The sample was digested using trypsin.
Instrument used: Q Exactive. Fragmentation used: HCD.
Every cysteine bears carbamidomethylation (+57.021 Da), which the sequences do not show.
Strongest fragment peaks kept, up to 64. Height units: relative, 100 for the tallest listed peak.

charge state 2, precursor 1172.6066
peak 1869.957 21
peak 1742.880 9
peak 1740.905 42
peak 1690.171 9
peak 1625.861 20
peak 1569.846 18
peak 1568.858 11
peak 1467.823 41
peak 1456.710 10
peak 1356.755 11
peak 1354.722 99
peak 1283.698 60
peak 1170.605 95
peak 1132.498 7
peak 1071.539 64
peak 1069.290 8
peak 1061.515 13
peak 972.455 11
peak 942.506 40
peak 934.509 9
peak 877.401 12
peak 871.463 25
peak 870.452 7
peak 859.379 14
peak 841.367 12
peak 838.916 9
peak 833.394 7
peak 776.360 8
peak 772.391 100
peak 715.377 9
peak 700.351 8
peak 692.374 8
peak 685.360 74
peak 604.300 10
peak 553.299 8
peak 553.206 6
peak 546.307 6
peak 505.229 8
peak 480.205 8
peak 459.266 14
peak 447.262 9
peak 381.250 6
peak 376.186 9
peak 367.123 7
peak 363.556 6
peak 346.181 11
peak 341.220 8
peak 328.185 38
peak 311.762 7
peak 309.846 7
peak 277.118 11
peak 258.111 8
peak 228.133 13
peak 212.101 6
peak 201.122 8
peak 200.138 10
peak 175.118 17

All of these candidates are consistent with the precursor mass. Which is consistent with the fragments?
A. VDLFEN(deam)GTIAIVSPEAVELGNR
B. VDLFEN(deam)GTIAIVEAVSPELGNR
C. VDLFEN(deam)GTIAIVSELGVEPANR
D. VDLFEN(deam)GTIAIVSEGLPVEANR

Chosen: B (VDLFEN(deam)GTIAIVEAVSPELGNR).

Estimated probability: 99%
Assignments: 175.12: y1; 346.18: y3; 459.27: y4; 685.36: y6; 772.39: y7; 871.46: y8; 942.51: y9; 1071.54: y10; 1170.61: y11; 1283.70: y12; 1354.72: y13; 1467.82: y14; 1568.86: y15; 1625.86: y16; 1740.91: y17; 1869.96: y18; 328.19: b3; 604.30: b5; 776.36: b7; 877.40: b8; 1061.52: b10; 859.38: b8-H2O; 972.46: b9-H2O; 1456.71: b14-NH3; 277.12: internal FE; 376.19: internal DLF; 505.23: internal DLFE